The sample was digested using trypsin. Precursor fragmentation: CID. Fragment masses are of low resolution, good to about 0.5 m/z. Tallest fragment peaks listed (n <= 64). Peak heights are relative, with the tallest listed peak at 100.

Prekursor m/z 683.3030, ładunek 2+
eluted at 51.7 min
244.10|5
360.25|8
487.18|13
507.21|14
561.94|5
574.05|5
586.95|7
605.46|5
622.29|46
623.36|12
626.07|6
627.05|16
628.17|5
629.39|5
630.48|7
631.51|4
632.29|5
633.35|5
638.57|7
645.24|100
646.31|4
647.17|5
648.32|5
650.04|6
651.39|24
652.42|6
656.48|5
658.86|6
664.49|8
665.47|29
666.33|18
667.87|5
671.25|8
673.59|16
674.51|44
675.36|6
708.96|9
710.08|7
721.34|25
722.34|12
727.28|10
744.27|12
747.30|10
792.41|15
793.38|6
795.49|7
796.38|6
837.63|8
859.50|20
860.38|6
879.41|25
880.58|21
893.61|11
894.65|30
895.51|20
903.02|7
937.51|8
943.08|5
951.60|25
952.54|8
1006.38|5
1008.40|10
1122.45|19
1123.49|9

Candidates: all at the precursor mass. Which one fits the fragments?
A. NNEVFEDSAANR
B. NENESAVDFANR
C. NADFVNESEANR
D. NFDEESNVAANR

(B)
Totals of matched b and y ions: 5 for A, 17 for B, 3 for C and 5 for D.

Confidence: 0.99
Ion assignments:
645.24  b(6)
622.29  y(5)
674.51  p-H2O^2
879.41  y(8)
721.34  y(6)
1122.45  y(10)
792.41  y(7)
507.21  y(4)
487.18  b(4)
722.34  y(6) 13C
623.36  y(5) 13C
744.27  b(7)
1008.40  y(9)
727.28  b(7)-NH3
1123.49  y(10) 13C
360.25  y(3)
793.38  y(7) 13C
244.10  b(2)
1006.38  b(9)
574.05  b(5)
561.94  y(10)^2
646.31  b(6) 13C